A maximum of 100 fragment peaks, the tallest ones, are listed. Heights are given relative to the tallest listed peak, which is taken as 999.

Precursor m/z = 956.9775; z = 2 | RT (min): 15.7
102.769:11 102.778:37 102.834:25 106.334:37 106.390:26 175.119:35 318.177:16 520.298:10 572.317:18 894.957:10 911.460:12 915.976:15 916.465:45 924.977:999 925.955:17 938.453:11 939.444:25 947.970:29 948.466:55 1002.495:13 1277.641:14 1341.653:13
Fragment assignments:
mz,ion
175.12,y1 +R
911.46,y8
1341.65,y12
572.32,b6
1002.50,b10
1277.64,y12-CH4SO
924.98,precursor-CH4SO 2+
947.97,precursor-H2O 2+
948.47,precursor-NH3 2+
Proposed sequence: SGGTIRPGFEGGQM(ox)PLHR
ID confidence: 60%

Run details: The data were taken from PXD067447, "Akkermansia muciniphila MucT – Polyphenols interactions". Sample organism: Akkermansia muciniphila ATCC BAA-835. Sample conditions: strain: MucT (ATCC BAA-835); material: cells; medium: basal medium; treatment: vehicle control; time: 21 h. Digestion: trypsin. MS instrument: Orbitrap Exploris 480 | fragmentation: HCD.